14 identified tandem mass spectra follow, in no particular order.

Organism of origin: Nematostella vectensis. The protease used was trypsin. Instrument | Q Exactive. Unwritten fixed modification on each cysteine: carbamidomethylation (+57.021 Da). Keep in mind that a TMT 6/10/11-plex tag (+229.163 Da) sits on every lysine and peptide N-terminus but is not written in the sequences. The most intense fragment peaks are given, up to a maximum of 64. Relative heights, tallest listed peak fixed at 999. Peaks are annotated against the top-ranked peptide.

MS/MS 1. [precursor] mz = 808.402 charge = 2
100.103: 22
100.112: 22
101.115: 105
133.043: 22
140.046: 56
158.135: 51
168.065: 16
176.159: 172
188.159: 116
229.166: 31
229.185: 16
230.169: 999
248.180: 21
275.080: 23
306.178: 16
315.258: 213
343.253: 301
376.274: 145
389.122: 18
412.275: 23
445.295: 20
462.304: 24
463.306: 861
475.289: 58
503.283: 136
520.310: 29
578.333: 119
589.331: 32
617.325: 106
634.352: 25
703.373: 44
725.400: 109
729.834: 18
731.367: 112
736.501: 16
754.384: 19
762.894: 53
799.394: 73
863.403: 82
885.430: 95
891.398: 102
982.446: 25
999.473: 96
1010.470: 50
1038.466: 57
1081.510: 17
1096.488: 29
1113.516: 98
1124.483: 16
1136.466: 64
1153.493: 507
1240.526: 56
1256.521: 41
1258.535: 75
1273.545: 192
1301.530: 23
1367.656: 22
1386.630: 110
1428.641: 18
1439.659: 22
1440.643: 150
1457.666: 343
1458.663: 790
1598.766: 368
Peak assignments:
- 133.04: imm(C(cam))
- 230.17: tag ion
- 275.08: internal CN
- 315.26: a1
- 343.25: b1
- 376.27: y1
- 389.12: internal CNN
- 445.30: y2-H2O
- 463.31: y2
- 475.29: a2
- 503.28: b2
- 578.33: y3
- 589.33: a3
- 617.33: b3
- 703.37: a4
- 725.40: y4
- 731.37: b4
- 799.39: precursor-H2O²⁺
- 863.40: a5
- 885.43: y5
- 891.40: b5
- 982.45: y6-NH3
- 999.47: y6
- 1010.47: a6
- 1038.47: b6
- 1096.49: y7-NH3
- 1113.52: y7
- 1136.47: b7-NH3
- 1153.49: b7
- 1240.53: b8
- 1256.52: y8-NH3
- 1273.55: y8
ID: LCNNCFDSK (confident)

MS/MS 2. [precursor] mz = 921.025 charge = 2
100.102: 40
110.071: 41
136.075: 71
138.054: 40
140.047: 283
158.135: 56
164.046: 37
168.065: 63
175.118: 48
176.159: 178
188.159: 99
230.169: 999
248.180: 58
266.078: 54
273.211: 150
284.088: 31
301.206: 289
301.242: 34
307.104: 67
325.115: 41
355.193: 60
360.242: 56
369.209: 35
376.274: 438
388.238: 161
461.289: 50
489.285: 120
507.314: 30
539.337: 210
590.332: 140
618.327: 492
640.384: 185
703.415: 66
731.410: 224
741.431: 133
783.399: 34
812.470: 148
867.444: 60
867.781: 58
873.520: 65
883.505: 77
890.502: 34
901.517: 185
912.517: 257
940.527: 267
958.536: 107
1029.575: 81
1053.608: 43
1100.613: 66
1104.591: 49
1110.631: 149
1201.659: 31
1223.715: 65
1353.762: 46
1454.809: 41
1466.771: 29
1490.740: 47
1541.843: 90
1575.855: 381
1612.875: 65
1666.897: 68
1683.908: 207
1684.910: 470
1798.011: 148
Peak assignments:
- 136.08: imm(Y)
- 230.17: tag ion
- 273.21: a1
- 301.21: b1
- 360.24: a2
- 376.27: y1
- 388.24: b2
- 461.29: a3
- 489.29: b3
- 539.34: y2
- 590.33: a4
- 618.33: b4
- 640.38: y3
- 703.42: a5
- 731.41: b5
- 741.43: y4
- 812.47: y5
- 873.52: a7
- 883.51: y6
- 901.52: b7
- 940.53: y7
- 958.54: b8
- 1029.58: b9
- 1053.61: y8
- 1100.61: b10
- 1110.63: y9
- 1201.66: b11
- 1223.72: y10
ID: ASTELGIGAATTYK (confident)

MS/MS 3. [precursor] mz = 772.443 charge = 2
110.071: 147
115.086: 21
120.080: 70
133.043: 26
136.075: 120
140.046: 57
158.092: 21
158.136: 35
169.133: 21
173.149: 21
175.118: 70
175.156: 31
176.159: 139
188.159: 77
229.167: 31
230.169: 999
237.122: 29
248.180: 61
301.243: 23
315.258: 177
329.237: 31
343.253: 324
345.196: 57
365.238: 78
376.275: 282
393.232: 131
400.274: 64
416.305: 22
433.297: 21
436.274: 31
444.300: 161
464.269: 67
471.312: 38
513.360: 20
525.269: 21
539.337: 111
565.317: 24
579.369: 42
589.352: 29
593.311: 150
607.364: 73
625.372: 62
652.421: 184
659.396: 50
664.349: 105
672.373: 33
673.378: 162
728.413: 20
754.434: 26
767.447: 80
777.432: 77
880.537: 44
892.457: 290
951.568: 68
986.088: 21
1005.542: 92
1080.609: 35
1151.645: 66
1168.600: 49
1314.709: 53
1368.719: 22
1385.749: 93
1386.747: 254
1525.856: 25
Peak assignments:
- 136.08: imm(Y)
- 230.17: tag ion
- 365.24: a1
- 376.28: y1
- 393.23: b1
- 436.27: a2
- 464.27: b2
- 539.34: y2
- 565.32: a3
- 593.31: b3
- 652.42: y3
- 664.35: b4
- 767.45: y4
- 777.43: b5
- 880.54: y5
- 892.46: b6
- 951.57: y6
- 1005.54: b7
- 1080.61: y7
- 1151.65: y8
- 1168.60: b8
ID: YAEALDLYK (confident)

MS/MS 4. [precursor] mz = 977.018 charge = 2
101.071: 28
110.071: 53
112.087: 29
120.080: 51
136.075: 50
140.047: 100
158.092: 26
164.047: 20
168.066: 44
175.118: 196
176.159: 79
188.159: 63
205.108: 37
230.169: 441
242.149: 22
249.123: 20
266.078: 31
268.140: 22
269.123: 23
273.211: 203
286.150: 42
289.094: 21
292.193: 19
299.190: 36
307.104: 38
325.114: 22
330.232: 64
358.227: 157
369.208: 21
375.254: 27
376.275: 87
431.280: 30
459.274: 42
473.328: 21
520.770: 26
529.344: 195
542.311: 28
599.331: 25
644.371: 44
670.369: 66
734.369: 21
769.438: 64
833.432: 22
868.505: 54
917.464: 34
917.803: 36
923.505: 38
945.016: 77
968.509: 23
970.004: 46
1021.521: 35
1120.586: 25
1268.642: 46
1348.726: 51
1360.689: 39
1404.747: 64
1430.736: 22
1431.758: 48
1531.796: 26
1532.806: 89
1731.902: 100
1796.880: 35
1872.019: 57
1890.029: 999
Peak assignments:
- 101.07: imm(Q)
- 112.09: imm(R-NH3)
- 120.08: imm(F)
- 158.09: y1-NH3
- 175.12: y1
- 230.17: tag ion
- 286.15: y2-NH3
- 330.23: a1
- 358.23: b1
- 431.28: a2
- 459.27: b2
- 529.34: y4
- 542.31: b3-CH4SO
- 599.33: b4-CH4SO
- 644.37: y5
- 670.37: b5-CH4SO
- 734.37: b5
- 769.44: b6-CH4SO
- 833.43: b6
- 868.51: b7-CH4SO
- 945.02: precursor-CH4SO²⁺
- 968.51: precursor-NH3²⁺
- 1021.52: y8
- 1120.59: y9
- 1360.69: b11-CH4SO
- 1531.80: y14-CH4SO
ID: QTM[Oxidation]GAVVFTEDLLQR (confident)

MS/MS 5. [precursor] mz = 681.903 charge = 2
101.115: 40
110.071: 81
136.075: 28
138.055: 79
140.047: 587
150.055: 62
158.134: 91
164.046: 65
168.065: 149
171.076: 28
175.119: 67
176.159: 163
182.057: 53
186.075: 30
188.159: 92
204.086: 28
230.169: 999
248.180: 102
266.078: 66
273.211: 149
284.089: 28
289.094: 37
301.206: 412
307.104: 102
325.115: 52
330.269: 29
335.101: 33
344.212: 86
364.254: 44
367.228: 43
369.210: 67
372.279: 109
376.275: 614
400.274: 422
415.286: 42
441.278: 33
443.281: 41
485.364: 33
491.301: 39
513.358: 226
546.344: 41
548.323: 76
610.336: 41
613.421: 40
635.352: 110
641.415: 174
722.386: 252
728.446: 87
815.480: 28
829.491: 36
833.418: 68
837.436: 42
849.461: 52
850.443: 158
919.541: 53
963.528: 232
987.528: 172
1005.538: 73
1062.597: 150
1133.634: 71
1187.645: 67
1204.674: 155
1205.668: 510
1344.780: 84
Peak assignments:
- 230.17: tag ion
- 273.21: a1
- 301.21: b1
- 372.28: a2
- 376.28: y1
- 400.27: b2
- 485.36: a3
- 491.30: y2
- 513.36: b3
- 548.32: y3
- 613.42: a4
- 635.35: y4
- 641.42: b4
- 722.39: y5
- 728.45: b5
- 815.48: b6
- 833.42: y6-NH3
- 850.44: y6
- 963.53: y7
- 987.53: b8
- 1062.60: y8
ID: AVLQSSGDK (confident)

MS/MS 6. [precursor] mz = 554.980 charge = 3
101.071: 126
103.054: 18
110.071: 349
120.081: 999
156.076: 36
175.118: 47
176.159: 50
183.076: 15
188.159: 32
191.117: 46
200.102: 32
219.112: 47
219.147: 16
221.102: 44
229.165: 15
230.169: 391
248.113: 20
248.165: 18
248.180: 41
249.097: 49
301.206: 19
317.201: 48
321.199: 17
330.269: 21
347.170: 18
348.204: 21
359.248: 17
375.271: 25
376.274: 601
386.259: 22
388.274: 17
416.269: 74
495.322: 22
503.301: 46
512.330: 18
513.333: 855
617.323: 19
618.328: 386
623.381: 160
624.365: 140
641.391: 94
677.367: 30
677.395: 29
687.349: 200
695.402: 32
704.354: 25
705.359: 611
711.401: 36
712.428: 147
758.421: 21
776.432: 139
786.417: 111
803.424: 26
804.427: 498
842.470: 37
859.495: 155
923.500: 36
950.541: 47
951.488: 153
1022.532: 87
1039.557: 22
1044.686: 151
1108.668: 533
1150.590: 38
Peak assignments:
- 101.07: imm(Q)
- 110.07: imm(H)
- 120.08: imm(F)
- 191.12: internal FA-CO
- 200.10: internal AQ
- 219.11: internal FA
- 230.17: tag ion
- 317.20: b1
- 321.20: y3²⁺
- 347.17: internal FAQ
- 348.20: y4-NH3²⁺
- 359.25: y1-NH3
- 376.27: y1
- 388.27: a2
- 416.27: b2
- 495.32: y2-H2O
- 503.30: b3
- 513.33: y2
- 618.33: b4
- 623.38: y3-H2O
- 624.37: y3-NH3
- 641.39: y3
- 677.37: a5
- 687.35: b5-H2O
- 695.40: y4-NH3
- 705.36: b5
- 712.43: y4
- 776.43: a6
- 786.42: b6-H2O
- 804.43: b6
- 842.47: y5-NH3
- 859.50: y5
- 923.50: a7
- 951.49: b7
- 1022.53: b8
- 1150.59: b9
ID: SVSDSVFAQHK (confident)

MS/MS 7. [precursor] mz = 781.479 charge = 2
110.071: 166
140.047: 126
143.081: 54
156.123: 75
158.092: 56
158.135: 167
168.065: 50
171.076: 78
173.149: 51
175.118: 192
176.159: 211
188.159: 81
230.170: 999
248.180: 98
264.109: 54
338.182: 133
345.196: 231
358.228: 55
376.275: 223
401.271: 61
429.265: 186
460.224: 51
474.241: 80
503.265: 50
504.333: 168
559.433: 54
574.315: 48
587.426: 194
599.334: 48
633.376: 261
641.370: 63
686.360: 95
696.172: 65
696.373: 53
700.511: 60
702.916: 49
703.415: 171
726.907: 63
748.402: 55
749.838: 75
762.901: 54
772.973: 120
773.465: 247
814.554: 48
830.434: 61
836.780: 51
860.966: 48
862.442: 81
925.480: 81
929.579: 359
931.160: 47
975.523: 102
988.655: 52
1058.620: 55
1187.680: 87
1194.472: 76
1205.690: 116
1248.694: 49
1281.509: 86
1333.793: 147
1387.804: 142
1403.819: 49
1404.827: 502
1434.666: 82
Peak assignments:
- 230.17: tag ion
- 376.28: y1
- 504.33: y2
- 559.43: a1
- 587.43: b1
- 633.38: y3
- 700.51: b2
- 748.40: y4
- 814.55: b3
- 862.44: y5
- 929.58: b4
- 975.52: y6
- 1058.62: b5
ID: KLNDEQK (confident)

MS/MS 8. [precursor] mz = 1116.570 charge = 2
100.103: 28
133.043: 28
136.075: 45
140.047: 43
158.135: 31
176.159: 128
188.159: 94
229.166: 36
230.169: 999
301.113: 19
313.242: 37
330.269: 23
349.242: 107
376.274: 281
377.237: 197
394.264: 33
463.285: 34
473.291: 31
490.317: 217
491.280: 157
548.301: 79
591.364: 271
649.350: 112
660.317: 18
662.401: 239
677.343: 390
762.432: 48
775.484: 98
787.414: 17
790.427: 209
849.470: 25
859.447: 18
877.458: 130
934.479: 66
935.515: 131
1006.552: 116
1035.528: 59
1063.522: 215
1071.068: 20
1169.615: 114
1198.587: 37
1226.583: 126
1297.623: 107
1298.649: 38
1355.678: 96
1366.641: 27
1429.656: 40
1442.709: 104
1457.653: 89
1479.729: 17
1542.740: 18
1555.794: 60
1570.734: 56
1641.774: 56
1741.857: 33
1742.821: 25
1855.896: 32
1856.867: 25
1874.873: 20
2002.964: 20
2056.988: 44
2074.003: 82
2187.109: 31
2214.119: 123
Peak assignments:
- 133.04: imm(C(cam))
- 136.08: imm(Y)
- 230.17: tag ion
- 301.11: internal NGE
- 349.24: a1
- 376.27: y1
- 377.24: b1
- 463.29: a2
- 473.29: y2-NH3
- 490.32: y2
- 491.28: b2
- 548.30: b3
- 591.36: y3
- 649.35: a4
- 660.32: b4-NH3
- 662.40: y4
- 677.34: b4
- 762.43: a5
- 775.48: y5
- 790.43: b5
- 859.45: b6-H2O
- 877.46: b6
- 934.48: b7
- 935.52: y6
- 1006.55: y7
- 1035.53: a8
- 1063.52: b8
- 1169.62: y8
- 1198.59: a9
- 1226.58: b9
- 1297.62: b10
- 1298.65: y9
- 1355.68: y10
- 1429.66: a11
- 1442.71: y11
- 1457.65: b11
- 1542.74: a12
- 1555.79: y12
- 1570.73: b12
- 1641.77: b13
- 1741.86: y14
- 1742.82: b14
- 1855.90: y15
- 1856.87: b15
ID: FNGELSGEYACLATNK (confident)

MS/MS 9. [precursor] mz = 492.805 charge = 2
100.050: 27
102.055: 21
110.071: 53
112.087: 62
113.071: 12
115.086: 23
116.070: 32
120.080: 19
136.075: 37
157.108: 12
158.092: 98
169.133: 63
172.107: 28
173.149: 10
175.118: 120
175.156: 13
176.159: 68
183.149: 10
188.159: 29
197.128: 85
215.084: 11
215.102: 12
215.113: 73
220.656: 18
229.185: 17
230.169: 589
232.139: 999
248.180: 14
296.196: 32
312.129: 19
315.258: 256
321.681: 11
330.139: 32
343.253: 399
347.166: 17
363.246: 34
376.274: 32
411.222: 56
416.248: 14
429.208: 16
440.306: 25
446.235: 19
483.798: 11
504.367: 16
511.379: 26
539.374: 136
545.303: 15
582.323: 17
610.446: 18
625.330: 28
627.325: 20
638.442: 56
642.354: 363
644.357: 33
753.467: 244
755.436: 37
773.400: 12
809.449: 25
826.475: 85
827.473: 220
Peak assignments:
- 112.09: imm(R-NH3)
- 157.11: y1-H2O
- 158.09: y1-NH3
- 169.13: internal PV-CO
- 175.12: y1
- 197.13: internal PV
- 215.10: internal VD
- 215.11: y2-NH3
- 230.17: tag ion
- 232.14: y2
- 296.20: internal PVV
- 315.26: a1
- 321.68: y6²⁺
- 330.14: y3-NH3
- 343.25: b1
- 347.17: y3
- 411.22: internal PVVD
- 429.21: y4-NH3
- 440.31: b2
- 446.24: y4
- 483.80: precursor-H2O²⁺
- 511.38: a3
- 539.37: b3
- 545.30: y5
- 610.45: a4
- 625.33: y6-NH3
- 638.44: b4
- 642.35: y6
- 753.47: b5
ID: LPVVDGR (confident)

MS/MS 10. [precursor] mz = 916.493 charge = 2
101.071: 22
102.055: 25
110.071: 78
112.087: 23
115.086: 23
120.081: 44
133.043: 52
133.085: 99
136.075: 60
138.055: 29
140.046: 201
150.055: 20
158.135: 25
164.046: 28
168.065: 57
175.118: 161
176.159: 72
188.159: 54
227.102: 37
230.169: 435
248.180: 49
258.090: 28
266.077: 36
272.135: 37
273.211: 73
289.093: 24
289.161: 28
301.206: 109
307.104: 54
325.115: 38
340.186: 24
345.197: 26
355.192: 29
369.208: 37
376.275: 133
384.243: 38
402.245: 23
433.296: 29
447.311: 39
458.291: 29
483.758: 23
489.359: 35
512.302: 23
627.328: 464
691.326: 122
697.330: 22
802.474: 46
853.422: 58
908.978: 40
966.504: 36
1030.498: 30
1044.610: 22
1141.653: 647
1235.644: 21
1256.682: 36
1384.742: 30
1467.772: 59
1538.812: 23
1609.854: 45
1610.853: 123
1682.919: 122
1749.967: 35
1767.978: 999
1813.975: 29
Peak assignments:
- 101.07: imm(Q)
- 102.06: imm(E)
- 112.09: imm(R-NH3)
- 175.12: y1
- 230.17: tag ion
- 272.14: y2-NH3
- 273.21: a1
- 289.16: y2
- 301.21: b1
- 340.19: internal PEI
- 384.24: b2-CH4SO
- 402.25: y3
- 512.30: b3-CH4SO
- 627.33: b4-CH4SO
- 691.33: b4
- 802.47: y7
- 853.42: b6-CH4SO
- 966.50: b7-CH4SO
- 1030.50: b7
- 1044.61: y9
- 1141.65: y10
- 1256.68: y11
- 1384.74: y12
- 1467.77: y13-CH4SO
ID: AM[Oxidation]QDPEILSSIINR (confident)

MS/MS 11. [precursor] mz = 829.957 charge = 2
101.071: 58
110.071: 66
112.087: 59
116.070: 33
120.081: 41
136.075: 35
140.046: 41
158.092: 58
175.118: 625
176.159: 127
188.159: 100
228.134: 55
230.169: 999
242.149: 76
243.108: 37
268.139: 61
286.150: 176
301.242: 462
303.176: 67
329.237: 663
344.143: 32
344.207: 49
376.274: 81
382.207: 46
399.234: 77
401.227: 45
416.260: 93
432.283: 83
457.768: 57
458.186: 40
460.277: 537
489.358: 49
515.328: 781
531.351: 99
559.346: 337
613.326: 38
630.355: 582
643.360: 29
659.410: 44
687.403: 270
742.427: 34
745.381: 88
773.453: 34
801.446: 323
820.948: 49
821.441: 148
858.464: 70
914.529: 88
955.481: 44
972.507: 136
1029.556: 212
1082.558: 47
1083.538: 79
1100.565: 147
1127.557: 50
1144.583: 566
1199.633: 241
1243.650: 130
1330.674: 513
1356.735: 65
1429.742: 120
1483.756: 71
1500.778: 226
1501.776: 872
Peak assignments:
- 101.07: imm(Q)
- 112.09: imm(R-NH3)
- 158.09: y1-NH3
- 175.12: y1
- 228.13: internal VQ
- 230.17: tag ion
- 242.15: internal LQ
- 243.11: internal QN
- 286.15: y2-NH3
- 301.24: a1
- 303.18: y2
- 329.24: b1
- 344.14: internal IDD
- 399.23: y3-NH3
- 416.26: y3
- 432.28: a2
- 458.19: internal NIDD
- 460.28: b2
- 515.33: y4
- 531.35: a3
- 559.35: b3
- 613.33: y5-NH3
- 630.36: y5
- 659.41: a4
- 687.40: b4
- 745.38: y6
- 773.45: a5
- 801.45: b5
- 820.95: precursor-H2O²⁺
- 821.44: precursor-NH3²⁺
- 858.46: y7
- 914.53: b6
- 955.48: y8-NH3
- 972.51: y8
- 1029.56: b7
- 1082.56: y9-H2O
- 1083.54: y9-NH3
- 1100.57: y9
- 1127.56: b8-NH3
- 1144.58: b8
- 1199.63: y10
- 1243.65: b9
- 1330.67: y11
- 1356.74: b10
ID: VMVQNIDDVLQR (confident)

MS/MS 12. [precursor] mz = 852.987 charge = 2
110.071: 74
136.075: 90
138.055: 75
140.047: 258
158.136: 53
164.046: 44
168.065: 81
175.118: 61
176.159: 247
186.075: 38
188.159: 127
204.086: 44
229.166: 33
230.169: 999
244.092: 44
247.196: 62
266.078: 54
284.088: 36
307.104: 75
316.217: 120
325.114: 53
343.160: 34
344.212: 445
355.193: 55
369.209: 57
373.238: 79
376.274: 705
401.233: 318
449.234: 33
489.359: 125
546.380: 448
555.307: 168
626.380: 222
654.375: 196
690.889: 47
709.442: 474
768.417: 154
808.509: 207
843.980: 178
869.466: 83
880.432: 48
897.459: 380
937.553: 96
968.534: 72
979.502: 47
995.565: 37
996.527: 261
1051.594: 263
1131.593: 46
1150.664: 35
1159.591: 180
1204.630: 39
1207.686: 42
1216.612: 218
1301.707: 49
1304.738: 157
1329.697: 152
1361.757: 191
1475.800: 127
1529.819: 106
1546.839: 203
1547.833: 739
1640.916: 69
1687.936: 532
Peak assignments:
- 136.08: imm(Y)
- 230.17: tag ion
- 244.09: internal NE
- 316.22: a1
- 343.16: internal VNE
- 344.21: b1
- 373.24: a2
- 376.27: y1
- 401.23: b2
- 489.36: y2
- 546.38: y3
- 555.31: b4
- 626.38: a5
- 654.38: b5
- 709.44: y4
- 768.42: b6
- 808.51: y5
- 843.98: precursor-H2O²⁺
- 869.47: a7
- 880.43: b7-NH3
- 897.46: b7
- 937.55: y6
- 968.53: a8
- 979.50: b8-NH3
- 996.53: b8
- 1051.59: y7
- 1131.59: a9
- 1150.66: y8
- 1159.59: b9
- 1207.69: y9
- 1216.61: b10
- 1301.71: a11
- 1304.74: y10
- 1329.70: b11
- 1361.76: y11
ID: NGPGVNEVYGIK (confident)

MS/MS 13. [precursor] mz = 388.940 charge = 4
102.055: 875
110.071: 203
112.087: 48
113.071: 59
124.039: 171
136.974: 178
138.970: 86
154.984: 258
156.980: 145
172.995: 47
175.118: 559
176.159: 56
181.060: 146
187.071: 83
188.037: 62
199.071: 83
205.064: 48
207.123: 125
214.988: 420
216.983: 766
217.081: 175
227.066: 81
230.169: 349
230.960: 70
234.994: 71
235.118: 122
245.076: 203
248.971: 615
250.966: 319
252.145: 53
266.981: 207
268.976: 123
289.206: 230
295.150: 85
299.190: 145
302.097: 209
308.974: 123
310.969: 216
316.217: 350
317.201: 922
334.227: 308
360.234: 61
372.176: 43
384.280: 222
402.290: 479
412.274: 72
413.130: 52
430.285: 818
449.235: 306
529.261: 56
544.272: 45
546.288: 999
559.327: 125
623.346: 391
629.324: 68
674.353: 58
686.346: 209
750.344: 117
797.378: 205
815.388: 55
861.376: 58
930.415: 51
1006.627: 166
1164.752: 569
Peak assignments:
- 102.06: imm(E)
- 110.07: imm(H)
- 112.09: imm(R-NH3)
- 175.12: y1
- 230.17: tag ion
- 289.21: a1
- 295.15: y2-NH3
- 302.10: internal DEG
- 317.20: b1
- 372.18: internal PHH
- 402.29: a2
- 412.27: b2-H2O
- 430.29: b2
- 449.24: y3
- 529.26: y4-NH3
- 546.29: y4
- 559.33: b3
- 629.32: y5-CH4SO
- 674.35: b4
- 686.35: y6-CH4SO
- 750.34: y6
- 815.39: y7-CH4SO
- 861.38: y7-H2O
- 930.42: y8-CH4SO
ID: SIEDEGM[Oxidation]PHHR (confident)

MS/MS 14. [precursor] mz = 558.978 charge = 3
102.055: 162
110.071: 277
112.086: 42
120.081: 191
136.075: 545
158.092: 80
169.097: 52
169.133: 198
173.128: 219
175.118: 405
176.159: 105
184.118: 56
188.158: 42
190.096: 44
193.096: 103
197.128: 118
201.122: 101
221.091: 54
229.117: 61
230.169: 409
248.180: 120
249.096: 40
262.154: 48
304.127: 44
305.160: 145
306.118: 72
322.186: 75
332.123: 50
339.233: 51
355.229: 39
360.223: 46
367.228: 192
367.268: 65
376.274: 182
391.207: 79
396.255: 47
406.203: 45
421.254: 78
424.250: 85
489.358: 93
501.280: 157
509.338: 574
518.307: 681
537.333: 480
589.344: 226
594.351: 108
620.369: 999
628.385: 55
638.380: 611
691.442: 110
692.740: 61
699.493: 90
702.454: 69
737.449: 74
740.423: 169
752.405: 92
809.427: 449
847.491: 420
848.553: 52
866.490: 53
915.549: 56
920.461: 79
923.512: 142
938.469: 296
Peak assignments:
- 102.06: imm(E)
- 110.07: imm(H)
- 112.09: imm(R-NH3)
- 120.08: imm(F)
- 136.08: imm(Y)
- 158.09: y1-NH3
- 169.10: internal AP
- 169.13: internal PV-CO
- 173.13: internal TV-CO
- 175.12: y1
- 184.12: b1²⁺
- 193.10: internal GY-CO
- 197.13: internal PV
- 201.12: internal TV
- 221.09: internal GY
- 229.12: internal VE
- 230.17: tag ion
- 305.16: y2-NH3
- 322.19: y2
- 339.23: a1
- 360.22: b5-H2O²⁺
- 367.23: b1
- 396.26: a2
- 421.25: y3
- 424.25: b2
- 501.28: y4-NH3
- 509.34: a3
- 518.31: y4
- 537.33: b3
- 589.34: y5
- 620.37: b4-H2O
- 638.38: b4
- 737.45: b5
- 752.41: y6
- 809.43: y7
- 866.49: b6
- 920.46: y8-H2O
- 923.51: b7
- 938.47: y8
ID: HGITVEGYAPVFR (confident)